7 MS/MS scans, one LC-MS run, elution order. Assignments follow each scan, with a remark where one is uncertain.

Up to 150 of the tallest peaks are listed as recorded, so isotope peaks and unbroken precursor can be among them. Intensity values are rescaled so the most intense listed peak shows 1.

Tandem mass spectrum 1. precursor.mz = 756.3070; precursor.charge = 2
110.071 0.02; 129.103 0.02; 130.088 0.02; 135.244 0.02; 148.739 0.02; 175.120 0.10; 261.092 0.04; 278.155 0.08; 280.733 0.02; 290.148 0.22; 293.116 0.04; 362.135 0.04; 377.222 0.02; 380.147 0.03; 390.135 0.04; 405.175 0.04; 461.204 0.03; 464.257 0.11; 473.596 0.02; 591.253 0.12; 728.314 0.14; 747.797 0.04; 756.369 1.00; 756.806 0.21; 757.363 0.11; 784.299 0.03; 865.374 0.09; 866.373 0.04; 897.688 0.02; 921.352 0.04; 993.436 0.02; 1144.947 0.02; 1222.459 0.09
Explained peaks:
175.120	y1
290.148	y2
405.175	y3
591.253	y4
728.314	y5
865.374	y6
993.436	y7
261.092	b2
390.135	b3
784.299	b6
921.352	b7
1222.459	b9
362.135	a3
747.797	prec-NH3++
461.204	internal HHW
110.071	imm H
866.373	y6 13C
First choice: MEEEQHHWDDR (confidence 99%)
Formula: C62H86N20O23S
Stretches of unproven order: M1-E2

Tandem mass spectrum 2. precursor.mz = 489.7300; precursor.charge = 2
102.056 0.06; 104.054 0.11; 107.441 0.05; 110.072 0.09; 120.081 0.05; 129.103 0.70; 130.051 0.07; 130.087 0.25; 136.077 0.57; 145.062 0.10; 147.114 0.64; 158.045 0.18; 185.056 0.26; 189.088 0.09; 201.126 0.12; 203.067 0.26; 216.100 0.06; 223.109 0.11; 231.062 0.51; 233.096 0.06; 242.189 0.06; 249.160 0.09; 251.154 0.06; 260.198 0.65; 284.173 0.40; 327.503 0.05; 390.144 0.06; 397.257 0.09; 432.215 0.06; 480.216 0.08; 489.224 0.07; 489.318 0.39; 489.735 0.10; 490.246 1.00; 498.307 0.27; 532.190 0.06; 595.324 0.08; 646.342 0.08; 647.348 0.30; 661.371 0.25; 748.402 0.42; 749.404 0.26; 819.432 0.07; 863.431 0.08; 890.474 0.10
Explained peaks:
147.114	y1
284.173	y2
397.257	y3
498.307	y4
661.371	y5
748.402	y6
863.431	y7
432.215	y7++
231.062	b2
129.103	y1-H2O
130.087	y1-NH3
203.067	a2
489.735	prec++
251.154	internal LH
110.072	imm H
136.077	imm Y
749.404	y6 13C
First choice: N(+0.98)DSYTLHK (confidence 90%)
Formula: C42H63N11O16
Stretches of unproven order: none

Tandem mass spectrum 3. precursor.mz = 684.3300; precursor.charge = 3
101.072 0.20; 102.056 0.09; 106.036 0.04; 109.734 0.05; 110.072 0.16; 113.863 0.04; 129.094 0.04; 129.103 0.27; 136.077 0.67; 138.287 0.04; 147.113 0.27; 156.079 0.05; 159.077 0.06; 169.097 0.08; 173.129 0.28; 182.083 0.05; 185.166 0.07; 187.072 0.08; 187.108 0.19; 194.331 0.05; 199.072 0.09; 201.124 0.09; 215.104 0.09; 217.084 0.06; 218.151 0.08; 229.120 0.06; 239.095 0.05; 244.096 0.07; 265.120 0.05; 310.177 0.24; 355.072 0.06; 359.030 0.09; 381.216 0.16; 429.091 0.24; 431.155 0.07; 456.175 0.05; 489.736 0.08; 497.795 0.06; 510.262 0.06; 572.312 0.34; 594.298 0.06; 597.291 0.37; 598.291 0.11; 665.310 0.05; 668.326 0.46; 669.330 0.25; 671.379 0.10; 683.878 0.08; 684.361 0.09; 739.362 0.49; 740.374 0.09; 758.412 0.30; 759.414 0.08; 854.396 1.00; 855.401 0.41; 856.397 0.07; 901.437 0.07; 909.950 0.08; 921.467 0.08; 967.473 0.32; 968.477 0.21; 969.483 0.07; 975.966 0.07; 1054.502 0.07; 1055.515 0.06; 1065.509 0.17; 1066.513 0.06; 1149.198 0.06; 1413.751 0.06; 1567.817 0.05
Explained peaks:
147.113	y1
218.151	y2
381.216	y3
510.262	y4
597.291	y5
668.326	y6
739.362	y7
854.396	y8
967.473	y9
1054.502	y10
975.966	y18++
215.104	b2
129.103	y1-H2O
201.124	y2-NH3
909.950	y17-NH3++
489.736	b9-H2O++
1065.509	b10-H2O
187.108	a2
159.077	internal AS
187.072	internal DA
199.072	internal SE-H2O
217.084	internal SE
229.120	internal LD
244.096	internal DQ
101.072	imm Q
102.056	imm E
110.072	imm H
136.077	imm Y
598.291	y5 13C
669.330	y6 13C
855.401	y8 13C
856.397	y8 13C2
968.477	y9 13C
969.483	y9 13C2
1066.513	b10-H2O 13C
First choice: VDQSLHTNTSLDAASEYAK via the M+1 peak (confidence 85%)
Formula: C86H136N24O34
Stretches of unproven order: Q3-T9

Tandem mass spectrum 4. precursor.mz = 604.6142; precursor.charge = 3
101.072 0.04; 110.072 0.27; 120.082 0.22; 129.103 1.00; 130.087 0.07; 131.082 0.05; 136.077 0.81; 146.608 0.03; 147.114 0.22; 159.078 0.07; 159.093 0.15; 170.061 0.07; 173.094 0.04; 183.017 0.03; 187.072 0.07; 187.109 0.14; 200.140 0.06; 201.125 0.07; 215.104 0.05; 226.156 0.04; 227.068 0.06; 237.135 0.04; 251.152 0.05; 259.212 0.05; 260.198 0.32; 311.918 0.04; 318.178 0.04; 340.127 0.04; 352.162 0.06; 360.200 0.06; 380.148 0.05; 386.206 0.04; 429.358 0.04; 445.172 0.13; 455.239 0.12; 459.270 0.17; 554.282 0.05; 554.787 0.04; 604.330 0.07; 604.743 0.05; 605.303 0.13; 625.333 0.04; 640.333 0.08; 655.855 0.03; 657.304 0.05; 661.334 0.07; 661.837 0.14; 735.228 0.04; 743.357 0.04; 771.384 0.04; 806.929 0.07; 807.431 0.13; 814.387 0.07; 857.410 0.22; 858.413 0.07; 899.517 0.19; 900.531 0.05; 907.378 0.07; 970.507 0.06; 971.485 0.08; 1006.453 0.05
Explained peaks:
147.114	y1
131.082	y2++
318.178	y3
455.239	y4
657.304	y6
857.410	y8
970.507	y9
554.282	y10++
661.334	y12++
227.068	b2
129.103	y1-H2O
130.087	y1-NH3
340.127	internal SDH
352.162	internal DVH
380.148	internal DTY
101.072	imm Q
110.072	imm H
136.077	imm Y
554.787	y10++ 13C
858.413	y8 13C
First choice: (-17.03)-QDTYDVHLSLSDHGNK (confidence 99%)
Formula: C77H114N22O29
Stretches of unproven order: Q1-D2, T3-Y4, D5-V6, S9-L10, S11-D12

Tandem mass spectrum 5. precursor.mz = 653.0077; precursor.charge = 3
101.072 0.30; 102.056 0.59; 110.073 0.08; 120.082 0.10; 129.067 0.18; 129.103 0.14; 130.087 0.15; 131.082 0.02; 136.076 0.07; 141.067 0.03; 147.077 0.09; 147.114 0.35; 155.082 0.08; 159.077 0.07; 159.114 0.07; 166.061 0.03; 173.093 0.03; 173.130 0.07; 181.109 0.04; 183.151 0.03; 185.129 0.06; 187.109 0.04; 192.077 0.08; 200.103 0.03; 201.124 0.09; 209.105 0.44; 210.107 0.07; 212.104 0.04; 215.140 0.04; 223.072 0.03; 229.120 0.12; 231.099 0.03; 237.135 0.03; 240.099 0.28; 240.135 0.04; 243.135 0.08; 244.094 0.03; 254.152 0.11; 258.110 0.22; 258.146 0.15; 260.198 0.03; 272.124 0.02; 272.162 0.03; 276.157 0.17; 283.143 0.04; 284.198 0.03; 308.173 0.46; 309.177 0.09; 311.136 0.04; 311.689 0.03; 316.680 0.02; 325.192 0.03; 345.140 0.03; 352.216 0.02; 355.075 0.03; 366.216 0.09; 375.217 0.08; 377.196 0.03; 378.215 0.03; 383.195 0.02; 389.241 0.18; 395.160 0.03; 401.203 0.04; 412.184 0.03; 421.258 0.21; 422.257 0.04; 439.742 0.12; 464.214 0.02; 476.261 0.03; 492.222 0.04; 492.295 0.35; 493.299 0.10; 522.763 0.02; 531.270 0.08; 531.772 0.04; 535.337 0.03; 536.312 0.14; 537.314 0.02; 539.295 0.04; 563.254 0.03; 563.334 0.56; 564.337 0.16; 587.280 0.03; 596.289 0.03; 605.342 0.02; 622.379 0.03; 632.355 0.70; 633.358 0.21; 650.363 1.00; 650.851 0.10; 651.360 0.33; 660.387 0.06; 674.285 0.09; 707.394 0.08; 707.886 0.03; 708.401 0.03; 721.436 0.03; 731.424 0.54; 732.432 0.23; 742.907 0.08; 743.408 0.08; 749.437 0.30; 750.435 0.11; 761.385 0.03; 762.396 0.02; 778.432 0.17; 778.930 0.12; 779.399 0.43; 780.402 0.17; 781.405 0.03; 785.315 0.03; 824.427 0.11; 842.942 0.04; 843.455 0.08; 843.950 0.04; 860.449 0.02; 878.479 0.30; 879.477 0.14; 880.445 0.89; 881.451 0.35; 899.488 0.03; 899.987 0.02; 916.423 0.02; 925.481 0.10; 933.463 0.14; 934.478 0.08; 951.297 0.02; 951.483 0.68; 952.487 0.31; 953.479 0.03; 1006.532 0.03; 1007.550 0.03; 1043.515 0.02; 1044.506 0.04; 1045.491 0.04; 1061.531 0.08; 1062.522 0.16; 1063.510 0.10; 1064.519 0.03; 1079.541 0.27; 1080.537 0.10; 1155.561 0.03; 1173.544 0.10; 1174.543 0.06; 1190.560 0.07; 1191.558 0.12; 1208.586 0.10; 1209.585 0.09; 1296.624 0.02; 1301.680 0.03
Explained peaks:
147.114	y1
276.157	y2
389.241	y3
536.312	y4
779.399	y6
880.445	y7
951.483	y8
1079.541	y9
1208.586	y10
209.105	b2
308.173	b3
421.258	b4
492.295	b5
563.334	b6
650.363	b7
749.437	b8
375.217	b8++
878.479	b9
439.742	b9++
1006.532	b10
539.295	b11++
129.103	y1-H2O
130.087	y1-NH3
258.146	y2-H2O
761.385	y6-H2O
1061.531	y9-H2O
1062.522	y9-NH3
531.270	y9-H2O++
1191.558	y10-NH3
596.289	y10-NH3++
934.478	y17-H2O++
632.355	b7-H2O
316.680	b7-H2O++
731.424	b8-H2O
366.216	b8-H2O++
181.109	a2
535.337	a6
721.436	a8
131.082	internal AS-CO
141.067	internal AS-H2O
155.082	internal AT-H2O
159.077	internal AS
159.114	internal SV-CO
173.093	internal AT
185.129	internal LA
187.109	internal SV
200.103	internal QA
201.124	internal VE-CO
215.140	internal LE-CO
229.120	internal VE
237.135	internal HV
240.099	internal EQ-H2O
243.135	internal LE
244.094	internal QN(+0.98)
258.110	internal EQ
284.198	internal VLA
345.140	internal TQN(+0.98)
101.072	imm Q
102.056	imm E
110.073	imm H
120.082	imm F
210.107	b2 13C
309.177	b3 13C
422.257	b4 13C
493.299	b5 13C
531.772	y9-H2O++ 13C
537.314	y4 13C
564.337	b6 13C
633.358	b7-H2O 13C
651.360	b7 13C
732.432	b8-H2O 13C
750.435	b8 13C
762.396	y6-H2O 13C
780.402	y6 13C
781.405	y6 13C2
879.477	b9 13C
881.451	y7 13C
952.487	y8 13C
1080.537	y9 13C
1209.585	y10 13C
First choice: AHVLAASVEQATQN(+0.98)FLEK (confidence 65%); or AHVLAASVEQATENFLEK (confidence 35%)
More than one peptide fits the precursor and some of the fragments.

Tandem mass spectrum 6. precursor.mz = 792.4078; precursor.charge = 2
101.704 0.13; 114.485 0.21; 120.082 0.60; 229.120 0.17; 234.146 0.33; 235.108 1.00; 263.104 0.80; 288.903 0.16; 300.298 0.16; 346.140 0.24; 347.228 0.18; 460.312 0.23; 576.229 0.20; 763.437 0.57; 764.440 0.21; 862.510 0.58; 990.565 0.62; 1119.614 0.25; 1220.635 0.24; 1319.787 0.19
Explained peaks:
234.146	y2
347.228	y3
460.312	y4
763.437	y7
862.510	y8
990.565	y9
1119.614	y10
1220.635	y11
263.104	b2
346.140	b3-H2O
576.229	b5-H2O
235.108	a2
120.082	imm F
764.440	y7 13C
First choice: N(+0.98)FTTEQVTAMLLSK (confidence 99%)
Formula: C69H114N16O24S
Stretches of unproven order: N1-F2, T8-M10, S13-K14

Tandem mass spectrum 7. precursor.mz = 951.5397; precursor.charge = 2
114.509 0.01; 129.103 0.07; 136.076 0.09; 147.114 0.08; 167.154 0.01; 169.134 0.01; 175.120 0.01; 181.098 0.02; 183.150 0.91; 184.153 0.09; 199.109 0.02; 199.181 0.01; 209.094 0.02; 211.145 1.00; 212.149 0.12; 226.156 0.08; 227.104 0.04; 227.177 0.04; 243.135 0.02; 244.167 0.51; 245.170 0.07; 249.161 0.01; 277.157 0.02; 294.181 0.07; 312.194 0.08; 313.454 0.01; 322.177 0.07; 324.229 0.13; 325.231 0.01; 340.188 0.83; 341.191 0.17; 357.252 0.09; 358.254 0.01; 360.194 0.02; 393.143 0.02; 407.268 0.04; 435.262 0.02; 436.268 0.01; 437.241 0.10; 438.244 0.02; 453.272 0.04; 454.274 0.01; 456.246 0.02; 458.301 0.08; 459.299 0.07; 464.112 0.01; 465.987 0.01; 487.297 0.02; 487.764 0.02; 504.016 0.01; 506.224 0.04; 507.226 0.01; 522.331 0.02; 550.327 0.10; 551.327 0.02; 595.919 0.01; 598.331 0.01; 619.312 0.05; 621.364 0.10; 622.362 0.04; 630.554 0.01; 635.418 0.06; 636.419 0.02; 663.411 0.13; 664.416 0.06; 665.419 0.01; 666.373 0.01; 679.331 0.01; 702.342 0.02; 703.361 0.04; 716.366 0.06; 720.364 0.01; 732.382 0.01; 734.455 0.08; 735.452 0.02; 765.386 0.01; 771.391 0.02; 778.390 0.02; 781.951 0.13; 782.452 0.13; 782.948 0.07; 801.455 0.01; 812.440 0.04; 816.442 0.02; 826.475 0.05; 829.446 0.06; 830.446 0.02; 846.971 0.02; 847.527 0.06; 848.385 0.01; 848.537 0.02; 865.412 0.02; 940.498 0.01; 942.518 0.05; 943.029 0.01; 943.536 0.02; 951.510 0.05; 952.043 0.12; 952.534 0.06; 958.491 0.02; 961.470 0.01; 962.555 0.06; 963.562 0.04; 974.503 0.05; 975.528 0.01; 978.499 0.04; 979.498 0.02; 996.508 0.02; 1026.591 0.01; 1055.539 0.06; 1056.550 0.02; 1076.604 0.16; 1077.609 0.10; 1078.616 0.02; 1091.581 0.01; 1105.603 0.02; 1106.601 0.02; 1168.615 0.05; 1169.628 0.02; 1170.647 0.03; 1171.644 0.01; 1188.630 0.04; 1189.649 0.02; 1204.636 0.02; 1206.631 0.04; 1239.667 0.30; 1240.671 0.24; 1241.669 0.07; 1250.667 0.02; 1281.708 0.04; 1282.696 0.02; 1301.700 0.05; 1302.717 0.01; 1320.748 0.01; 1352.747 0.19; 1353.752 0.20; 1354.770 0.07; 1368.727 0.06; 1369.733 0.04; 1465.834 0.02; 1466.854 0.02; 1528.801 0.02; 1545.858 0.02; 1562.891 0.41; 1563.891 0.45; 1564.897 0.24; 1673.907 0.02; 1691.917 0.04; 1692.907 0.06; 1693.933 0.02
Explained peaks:
147.114	y1
244.167	y2
357.252	y3
458.301	y4
621.364	y5
734.455	y6
847.527	y7
962.555	y8
1076.604	y9
1239.667	y10
1352.747	y11
1465.834	y12
1562.891	y13
781.951	y13++
1691.917	y14
211.145	b2
340.188	b3
437.241	b4
550.327	b5
663.411	b6
826.475	b7
1055.539	b9
1168.615	b10
1281.708	b11
129.103	y1-H2O
226.156	y2-H2O
1545.858	y13-NH3
1673.907	y14-H2O
322.177	b3-H2O
1528.801	b13-NH3
183.150	a2
312.194	a3
522.331	a5
635.418	a6
199.109	internal EP-CO
199.181	internal IL-CO
209.094	internal EP-H2O
227.104	internal EP
227.177	internal IL
243.135	internal LE
249.161	internal LY-CO
277.157	internal LY
324.229	internal PIL
393.143	internal YND
453.272	internal LEPI
456.246	internal NDIL
487.297	internal PILY
506.224	internal LYND
716.366	internal PILYND
136.076	imm Y
184.153	a2 13C
212.149	b2 13C
245.170	y2 13C
325.231	internal PIL 13C
341.191	b3 13C
358.254	y3 13C
438.244	b4 13C
454.274	internal LEPI 13C
507.226	internal LYND 13C
551.327	b5 13C
622.362	y5 13C
636.419	a6 13C
664.416	b6 13C
665.419	b6 13C2
735.452	y6 13C
782.452	y13++ 13C
782.948	y13++ 13C2
848.537	y7 13C
963.562	y8 13C
1056.550	b9 13C
1077.609	y9 13C
1078.616	y9 13C2
1169.628	b10 13C
1240.671	y10 13C
1241.669	y10 13C2
1353.752	y11 13C
1563.891	y13 13C
1564.897	y13 13C2
1692.907	y14 13C
First choice: PLEPILYNDILYTLPK (confidence 99%)
Formula: C92H144N18O25
Stretches of unproven order: P1-L2

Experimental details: The analysed material came from Homo sapiens. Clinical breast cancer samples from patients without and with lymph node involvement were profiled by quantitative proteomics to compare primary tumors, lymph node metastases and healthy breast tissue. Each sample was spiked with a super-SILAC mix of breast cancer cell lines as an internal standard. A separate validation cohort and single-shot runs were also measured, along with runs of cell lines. Sample conditions: material: cell line. Proteolytic enzyme: trypsin. Fragmentation: HCD.